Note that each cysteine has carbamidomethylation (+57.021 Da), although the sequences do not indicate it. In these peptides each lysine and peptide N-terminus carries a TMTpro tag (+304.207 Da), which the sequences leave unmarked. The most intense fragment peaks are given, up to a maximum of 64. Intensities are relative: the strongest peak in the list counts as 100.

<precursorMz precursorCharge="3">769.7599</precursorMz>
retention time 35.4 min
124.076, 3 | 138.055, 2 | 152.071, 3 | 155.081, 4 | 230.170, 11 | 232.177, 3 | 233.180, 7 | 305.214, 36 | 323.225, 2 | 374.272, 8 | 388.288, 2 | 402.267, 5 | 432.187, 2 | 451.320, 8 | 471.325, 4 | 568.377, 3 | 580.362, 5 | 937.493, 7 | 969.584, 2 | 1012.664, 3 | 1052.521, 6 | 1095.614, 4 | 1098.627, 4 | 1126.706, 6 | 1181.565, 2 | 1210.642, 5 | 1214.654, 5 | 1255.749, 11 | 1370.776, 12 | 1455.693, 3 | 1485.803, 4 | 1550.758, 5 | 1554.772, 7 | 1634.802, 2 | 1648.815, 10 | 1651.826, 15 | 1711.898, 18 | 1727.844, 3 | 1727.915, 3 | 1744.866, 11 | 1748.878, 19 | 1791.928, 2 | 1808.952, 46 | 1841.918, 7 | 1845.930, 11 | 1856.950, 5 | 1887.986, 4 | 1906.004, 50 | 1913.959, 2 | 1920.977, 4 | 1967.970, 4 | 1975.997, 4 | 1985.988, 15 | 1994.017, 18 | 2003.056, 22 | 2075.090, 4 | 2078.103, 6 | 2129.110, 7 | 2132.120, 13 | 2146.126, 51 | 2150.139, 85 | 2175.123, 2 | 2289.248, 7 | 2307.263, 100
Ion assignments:
451.32 → y1
580.36 → y2
1012.66 → y3
1126.71 → y4
1255.75 → y5
1370.78 → y6
1485.80 → y7
1711.90 → y9
1808.95 → y10
1906.00 → y11
402.27 → b1
937.49 → b6
1052.52 → b7
1181.57 → b8
1727.92 → b10
1856.95 → b11
1791.93 → y10-17
1887.99 → y11-18
374.27 → a1
471.33 → a2
568.38 → a3
2307.26 → p
305.21 → tag ion
Best match: PPPPEDDENKEK - 0.99
Formula: C83[13C]21H166N18[15N]6O33
Mass error: +0.1 ppm
Matched intensity: 47%

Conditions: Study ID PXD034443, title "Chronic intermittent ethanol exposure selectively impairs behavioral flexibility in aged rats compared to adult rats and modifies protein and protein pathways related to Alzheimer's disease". Biological source: Rattus norvegicus. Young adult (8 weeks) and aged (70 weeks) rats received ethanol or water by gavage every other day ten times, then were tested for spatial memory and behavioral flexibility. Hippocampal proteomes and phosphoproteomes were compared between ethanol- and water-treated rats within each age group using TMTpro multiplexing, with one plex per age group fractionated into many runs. Digestion of the proteins employed trypsin. The mass spectrometer was Q Exactive HF.